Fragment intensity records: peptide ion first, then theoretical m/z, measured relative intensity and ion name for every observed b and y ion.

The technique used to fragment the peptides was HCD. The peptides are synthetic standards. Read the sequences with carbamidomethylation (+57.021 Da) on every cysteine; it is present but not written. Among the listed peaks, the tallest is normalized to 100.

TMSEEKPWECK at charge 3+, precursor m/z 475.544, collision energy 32
147.113 (12) y(1)
233.095 (15) b(2)
307.143 (44) y(2)
320.127 (1) b(3)
360.163 (8) y(5)^2+
424.210 (7) y(6)^2+
436.186 (12) y(3)
488.731 (8) y(7)^2+
553.253 (4) y(8)^2+
596.769 (63) y(9)^2+
622.265 (12) y(4)
662.289 (7) y(10)^2+
719.318 (100) y(5)
847.413 (13) y(6)
976.456 (12) y(7)
1105.498 (1) y(8)
1192.530 (2) y(9)

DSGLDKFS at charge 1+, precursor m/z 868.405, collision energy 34
203.066 (27) b(2)
253.118 (16) y(2)
260.088 (86) b(3)
373.172 (90) b(4)
381.213 (82) y(3)
488.199 (76) b(5)
496.240 (37) y(4)
609.324 (4) y(5)
616.294 (20) b(6)
666.346 (10) y(6)
753.378 (14) y(7)
763.362 (100) b(7)

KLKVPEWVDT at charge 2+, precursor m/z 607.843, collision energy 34
120.066 (62) y(1)
235.092 (100) y(2)
242.186 (31) b(2)
334.161 (8) y(3)
348.226 (6) b(6)^2+
370.281 (26) b(3)
441.266 (60) b(7)^2+
469.350 (65) b(4)
490.800 (22) b(8)^2+
520.240 (6) y(4)
548.313 (21) b(9)^2+
566.402 (3) b(5)
695.445 (22) b(6)
746.336 (19) y(6)
845.404 (3) y(7)
881.524 (45) b(7)
973.499 (5) y(8)
980.593 (19) b(8)
1086.583 (3) y(9)
1095.620 (5) b(9)

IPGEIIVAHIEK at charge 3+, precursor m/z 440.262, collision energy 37
147.113 (23) y(1)
211.144 (8) b(2)
263.653 (13) y(4)^2+
276.155 (18) y(2)
299.171 (6) y(5)^2+
348.706 (5) y(6)^2+
389.239 (38) y(3)
397.208 (100) b(4)
405.248 (2) y(7)^2+
510.292 (35) b(5)
522.316 (4) b(10)^2+
526.298 (46) y(4)
597.336 (60) y(5)
696.404 (60) y(6)
809.488 (38) y(7)
922.572 (10) y(8)
1051.615 (3) y(9)
1108.636 (7) y(10)

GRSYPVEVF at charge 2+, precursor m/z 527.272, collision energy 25
166.086 (31) y(1)
265.155 (28) y(2)
281.143 (4) b(5)^2+
330.677 (3) b(6)^2+
395.198 (20) b(7)^2+
444.732 (12) b(8)^2+
464.225 (4) b(4)
590.318 (1) y(5)
660.346 (18) b(6)
789.389 (100) b(7)
888.457 (31) b(8)

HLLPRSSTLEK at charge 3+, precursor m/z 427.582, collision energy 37
147.113 (55) y(1)
251.150 (100) b(2)
276.155 (10) y(2)
309.198 (4) b(5)^2+
352.714 (2) b(6)^2+
364.234 (18) b(3)
389.239 (2) y(3)
396.230 (12) b(7)^2+
446.754 (32) b(8)^2+
459.256 (7) y(8)^2+
490.287 (3) y(4)
503.296 (7) b(9)^2+
515.798 (7) y(9)^2+
567.817 (2) b(10)^2+
572.340 (5) y(10)^2+
664.351 (3) y(6)
791.452 (5) b(7)
892.500 (18) b(8)
917.505 (13) y(8)
1005.584 (3) b(9)

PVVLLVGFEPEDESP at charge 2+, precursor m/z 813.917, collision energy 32
116.071 (100) y(1)
197.128 (27) b(2)
203.103 (61) y(2)
296.197 (57) b(3)
409.281 (66) b(4)
522.365 (73) b(5)
621.433 (42) b(6)
673.268 (22) y(6)
678.455 (17) b(7)
825.523 (12) b(8)
954.566 (30) b(9)

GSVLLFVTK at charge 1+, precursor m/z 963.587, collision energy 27
244.129 (14) b(3)
248.160 (16) y(2)
347.229 (44) y(3)
357.213 (58) b(4)
470.297 (72) b(5)
494.297 (81) y(4)
607.381 (46) y(5)
617.366 (100) b(6)
716.434 (69) b(7)
720.465 (30) y(6)
817.482 (29) b(8)

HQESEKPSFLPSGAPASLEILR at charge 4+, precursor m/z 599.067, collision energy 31
175.119 (14) y(1)
266.125 (10) b(2)
288.203 (9) y(2)
322.211 (2) y(5)^2+
395.167 (4) b(3)
401.287 (14) y(3)
449.771 (100) y(8)^2+
462.215 (2) b(8)^2+
499.244 (4) b(14)^3+
530.330 (37) y(4)
535.749 (4) b(9)^2+
592.291 (41) b(10)^2+
605.843 (2) y(12)^2+
611.242 (9) b(5)
643.414 (17) y(5)
684.333 (6) b(12)^2+
712.844 (41) b(13)^2+
730.446 (57) y(6)
739.337 (21) b(6)
740.383 (6) b(21)^3+
748.362 (77) b(14)^2+
796.889 (2) b(15)^2+
801.483 (27) y(7)
832.407 (8) b(16)^2+
875.923 (5) b(17)^2+
898.536 (43) y(8)
1183.574 (6) b(10)

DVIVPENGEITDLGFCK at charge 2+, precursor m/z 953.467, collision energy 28
147.113 (2) y(1)
215.103 (42) b(2)
307.143 (6) y(2)
328.187 (100) b(3)
427.255 (17) b(4)
454.212 (2) y(3)
511.233 (9) y(4)
624.317 (10) y(5)
739.344 (6) y(6)
740.343 (75) y(13)^2+
789.877 (18) y(14)^2+
840.392 (13) y(7)
953.476 (91) y(8)
1139.540 (7) y(10)
1253.583 (9) y(11)
1382.626 (2) y(12)
1479.678 (71) y(13)
1578.747 (2) y(14)

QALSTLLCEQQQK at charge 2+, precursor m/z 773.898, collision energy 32
147.113 (13) y(1)
200.103 (61) b(2)
275.171 (11) y(2)
313.187 (58) b(3)
400.219 (5) b(4)
403.230 (15) y(3)
467.227 (8) y(7)^2+
501.267 (5) b(5)
531.289 (21) y(4)
614.351 (4) b(6)
660.331 (30) y(5)
727.435 (2) b(7)
820.362 (100) y(6)
933.446 (87) y(7)
1046.530 (39) y(8)
1147.578 (34) y(9)
1234.610 (59) y(10)
1347.694 (28) y(11)
1418.731 (5) y(12)

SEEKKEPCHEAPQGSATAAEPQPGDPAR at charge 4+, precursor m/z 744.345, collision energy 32
175.119 (4) y(1)
217.082 (4) b(2)
306.659 (17) y(6)^2+
343.209 (53) y(3)
346.124 (2) b(3)
419.214 (33) y(8)^2+
458.236 (2) y(4)
515.257 (5) y(5)
517.568 (2) b(13)^3+
536.575 (3) b(14)^3+
565.586 (4) b(15)^3+
589.265 (2) b(16)^3+
602.314 (2) b(5)
612.310 (100) y(6)
622.948 (8) b(17)^3+
627.775 (1) b(10)^2+
646.627 (4) b(18)^3+
663.293 (8) b(11)^2+
670.306 (3) b(19)^3+
684.331 (2) y(14)^2+
711.820 (1) b(12)^2+
713.320 (2) b(20)^3+
731.357 (4) b(6)
740.369 (4) y(7)
775.849 (9) b(13)^2+
804.360 (8) b(14)^2+
837.421 (72) y(8)
847.876 (6) b(15)^2+
883.394 (13) b(16)^2+
933.918 (9) b(17)^2+
966.464 (6) y(9)
969.437 (18) b(18)^2+
1004.955 (18) b(19)^2+
1037.501 (7) y(10)
1069.476 (33) b(20)^2+
1108.538 (1) y(11)
1182.032 (3) b(22)^2+
1254.542 (1) b(10)
1325.579 (3) b(11)

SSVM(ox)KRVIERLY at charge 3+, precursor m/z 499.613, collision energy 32
175.071 (28) b(2)
182.081 (4) y(1)
274.140 (3) b(3)
295.165 (1) y(2)
353.189 (5) b(6)^2+
402.723 (2) b(7)^2+
421.175 (1) b(4)
451.266 (9) y(3)
459.266 (2) b(8)^2+
474.785 (16) y(7)^2+
538.832 (39) y(8)^2+
612.350 (86) y(9)^2+
661.884 (100) y(10)^2+
693.393 (10) y(5)
705.400 (46) y(11)^2+
792.461 (9) y(6)

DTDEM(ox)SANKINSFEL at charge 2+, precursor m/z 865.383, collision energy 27
132.102 (28) y(1)
217.082 (44) b(2)
261.145 (69) y(2)
332.109 (56) b(3)
408.213 (38) y(3)
461.151 (75) b(4)
561.243 (9) b(10)^2+
608.187 (41) b(5)
609.288 (25) y(5)
618.264 (22) b(11)^2+
661.780 (75) b(12)^2+
766.256 (25) b(7)
850.467 (25) y(7)
880.299 (22) b(8)
964.510 (47) y(8)
1008.394 (31) b(9)
1035.547 (16) y(9)
1121.478 (100) b(10)
1122.579 (47) y(10)
1235.521 (34) b(11)
1269.614 (16) y(11)
1322.553 (38) b(12)